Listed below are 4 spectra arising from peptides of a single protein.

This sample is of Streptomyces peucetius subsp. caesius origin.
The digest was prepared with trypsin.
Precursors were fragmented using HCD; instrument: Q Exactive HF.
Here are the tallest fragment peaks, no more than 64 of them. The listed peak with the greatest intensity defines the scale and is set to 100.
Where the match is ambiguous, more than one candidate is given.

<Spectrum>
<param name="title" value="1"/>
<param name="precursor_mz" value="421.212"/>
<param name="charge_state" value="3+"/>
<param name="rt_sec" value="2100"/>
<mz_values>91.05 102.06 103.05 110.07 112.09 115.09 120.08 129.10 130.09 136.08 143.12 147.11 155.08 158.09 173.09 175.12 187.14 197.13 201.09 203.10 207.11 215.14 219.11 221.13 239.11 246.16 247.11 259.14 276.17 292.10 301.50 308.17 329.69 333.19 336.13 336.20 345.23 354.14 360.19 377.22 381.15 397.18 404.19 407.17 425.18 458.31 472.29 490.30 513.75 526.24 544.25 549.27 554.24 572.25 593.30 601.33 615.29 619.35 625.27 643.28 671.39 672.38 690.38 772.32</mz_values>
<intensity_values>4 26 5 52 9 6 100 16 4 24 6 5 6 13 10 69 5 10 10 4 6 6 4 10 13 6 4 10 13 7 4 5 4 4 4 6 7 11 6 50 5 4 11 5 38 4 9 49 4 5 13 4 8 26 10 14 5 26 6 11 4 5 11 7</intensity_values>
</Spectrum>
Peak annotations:
102.06  E immonium
110.07  H immonium
112.09  R-NH3 immonium
120.08  F immonium
158.09  y1-NH3
173.09  AE-CO internal
175.12  y1
187.14  LT-CO internal
197.13  LT-H2O internal
201.09  AE internal
203.10  TT internal
215.14  LT internal
219.11  AF internal
239.11  b2
259.14  y2-NH3
276.17  y2
336.13  b3-H2O
354.14  b3
360.19  y3-NH3
377.22  y3
397.18  a4
407.17  b4-H2O
425.18  b4
472.29  y4-H2O
490.30  y4
544.25  b10 2+
554.24  b5-H2O
572.25  b5
601.33  y5-H2O
615.29  a6
619.35  y5
625.27  b6-H2O
643.28  b6
690.38  y6
772.32  b7
Suggested sequence: HTDAFAELTTR (confident)

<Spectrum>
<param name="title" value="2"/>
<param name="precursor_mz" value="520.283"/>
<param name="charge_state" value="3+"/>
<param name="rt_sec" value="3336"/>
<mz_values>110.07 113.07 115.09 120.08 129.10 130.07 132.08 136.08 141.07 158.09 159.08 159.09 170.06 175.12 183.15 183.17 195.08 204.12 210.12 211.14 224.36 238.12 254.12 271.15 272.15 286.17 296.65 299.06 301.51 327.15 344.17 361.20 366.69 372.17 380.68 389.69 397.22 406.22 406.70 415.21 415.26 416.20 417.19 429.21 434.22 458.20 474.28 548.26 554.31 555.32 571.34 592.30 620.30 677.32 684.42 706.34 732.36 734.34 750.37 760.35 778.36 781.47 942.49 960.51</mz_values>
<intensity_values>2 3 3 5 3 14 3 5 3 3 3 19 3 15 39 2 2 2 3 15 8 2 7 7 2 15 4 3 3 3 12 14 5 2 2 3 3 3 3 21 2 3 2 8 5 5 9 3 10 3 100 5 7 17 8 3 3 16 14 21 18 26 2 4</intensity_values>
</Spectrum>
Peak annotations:
136.08  b2 2+
141.07  GT-H2O internal
158.09  y1-NH3
159.08  GT internal
159.09  W immonium
175.12  y1
183.15  PL-CO internal
211.14  PL internal
254.12  b2-NH3
271.15  b2
286.17  y4 2+
344.17  y2-NH3
361.20  y2
380.68  b6-H2O 2+
389.69  b6 2+
397.22  PIW internal
406.22  a3
416.20  b3-H2O
417.19  b3-NH3
429.21  b7-H2O 2+
434.22  b3
474.28  y3
554.31  y4-NH3
571.34  y4
592.30  a4
620.30  b4
677.32  b5
684.42  y5
750.37  a6
760.35  b6-H2O
778.36  b6
781.47  y6
Suggested sequence: NRYWGTPLPIWR (confident)

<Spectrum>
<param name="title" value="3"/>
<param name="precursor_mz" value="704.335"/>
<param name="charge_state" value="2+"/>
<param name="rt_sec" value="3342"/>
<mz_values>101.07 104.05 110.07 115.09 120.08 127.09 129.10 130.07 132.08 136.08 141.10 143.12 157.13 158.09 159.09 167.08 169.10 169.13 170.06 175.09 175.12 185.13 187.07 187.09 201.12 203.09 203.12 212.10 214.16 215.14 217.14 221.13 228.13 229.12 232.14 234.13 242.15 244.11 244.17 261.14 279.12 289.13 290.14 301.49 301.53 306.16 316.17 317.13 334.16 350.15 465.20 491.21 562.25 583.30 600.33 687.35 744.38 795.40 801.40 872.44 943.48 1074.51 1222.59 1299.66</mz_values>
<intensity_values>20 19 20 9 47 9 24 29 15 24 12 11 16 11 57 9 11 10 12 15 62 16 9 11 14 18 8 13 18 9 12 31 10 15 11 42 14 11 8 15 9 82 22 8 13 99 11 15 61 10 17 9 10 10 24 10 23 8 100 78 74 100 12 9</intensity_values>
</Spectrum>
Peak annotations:
104.05  M immonium
120.08  F immonium
158.09  y1-NH3
159.09  W immonium
175.09  MA-CO internal
175.12  y1
203.09  MA internal
279.12  FM internal
306.16  a2
334.16  b2
350.15  FMA internal
465.20  b3
583.30  y5-NH3
600.33  y5
687.35  y6
744.38  y7
801.40  y8
872.44  y9
943.48  y10
1074.51  y11
Suggested sequence: WFMAAGGSPWAAR (confident)

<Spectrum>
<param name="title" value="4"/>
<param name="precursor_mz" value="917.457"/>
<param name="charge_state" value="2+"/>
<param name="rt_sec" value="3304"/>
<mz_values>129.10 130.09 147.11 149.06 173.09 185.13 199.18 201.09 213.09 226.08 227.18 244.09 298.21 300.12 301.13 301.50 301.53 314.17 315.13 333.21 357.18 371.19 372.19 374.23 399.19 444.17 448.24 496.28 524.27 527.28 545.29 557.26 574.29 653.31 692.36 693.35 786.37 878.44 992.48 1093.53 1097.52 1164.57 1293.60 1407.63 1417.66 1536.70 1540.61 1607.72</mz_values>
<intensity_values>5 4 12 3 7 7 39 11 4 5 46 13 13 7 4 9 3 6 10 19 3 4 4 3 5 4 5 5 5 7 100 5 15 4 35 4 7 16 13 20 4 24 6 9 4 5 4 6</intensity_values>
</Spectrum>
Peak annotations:
129.10  y1-H2O
130.09  y1-NH3
147.11  y1
173.09  AT internal
185.13  LA internal
199.18  a2
201.09  AE internal
213.09  PD internal
226.08  EN-H2O internal
227.18  b2
244.09  EN internal
298.21  b3
300.12  PDS internal
301.13  NW internal
314.17  LAE internal
315.13  AEN internal
333.21  y3
399.19  PDSV internal
444.17  AENE internal
448.24  y4
524.27  b5-NH3
527.28  y5-H2O
545.29  y5
653.31  b6-NH3
692.36  y6
878.44  y7
992.48  y8
1093.53  y9
1164.57  y10
1536.70  y13
1607.72  y14
Suggested sequence: LLAENEATNWFPDSVK (confident)

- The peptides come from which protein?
  Isoleucine--tRNA ligase (ileS, A0ABY6I3Z1).

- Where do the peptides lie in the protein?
  HTDAFAELTTR (131-141), LLAENEATNWFPDSVK (423-438), NRYWGTPLPIWR (457-468), WFMAAGGSPWAAR (623-635).

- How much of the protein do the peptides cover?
  Of 1045 residues, they cover 52 (5%).